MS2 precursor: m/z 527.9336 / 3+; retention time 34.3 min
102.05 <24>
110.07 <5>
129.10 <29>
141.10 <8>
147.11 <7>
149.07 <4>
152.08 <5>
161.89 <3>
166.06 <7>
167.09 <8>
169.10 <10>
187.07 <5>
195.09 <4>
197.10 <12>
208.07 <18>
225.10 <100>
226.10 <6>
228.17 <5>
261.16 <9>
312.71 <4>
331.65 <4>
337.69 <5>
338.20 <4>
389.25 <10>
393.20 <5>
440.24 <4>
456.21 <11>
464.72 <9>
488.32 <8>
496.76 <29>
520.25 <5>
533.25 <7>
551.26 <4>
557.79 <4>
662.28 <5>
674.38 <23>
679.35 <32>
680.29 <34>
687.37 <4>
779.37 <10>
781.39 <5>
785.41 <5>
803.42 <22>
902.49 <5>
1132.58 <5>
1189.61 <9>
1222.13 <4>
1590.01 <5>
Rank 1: SHPAGTEVEGEVKNK
Estimated confidence: 99%
PTMs: none
Calculated mass: 1580.7794 Da
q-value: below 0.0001
Measured neutral mass: 1580.779 Da
Order not shown by the fragments: S1-H2, P3-A4, G10-E11
Explained peaks: {"147.11": "y1 +K", "261.16": "y2 +N", "389.25": "y3 +K", "488.32": "y4 +V", "674.38": "y6 +GE", "337.69": "y6²⁺", "803.42": "y7 +E", "902.49": "y8 +V", "1132.58": "y10 +TE", "1189.61": "y11 +G", "679.35": "y13²⁺ +PA", "225.10": "b2 +SH", "551.26": "b6", "680.29": "b7 +E", "779.37": "b8 +V", "129.10": "y1-H2O", "785.41": "y7-H2O", "557.79": "y10-H2O²⁺", "533.25": "b6-H2O", "662.28": "b7-H2O", "331.65": "b7-H2O²⁺", "197.10": "a2", "141.10": "internal PA-CO", "169.10": "internal PA", "187.07": "internal EG", "228.17": "internal VK", "102.05": "Imm-E", "110.07": "Imm-H"}

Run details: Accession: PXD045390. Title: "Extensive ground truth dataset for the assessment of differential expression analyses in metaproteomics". Protein cleavage by trypsin. Mass spectrometer: Orbitrap Exploris 480. Fragmentation method: HCD.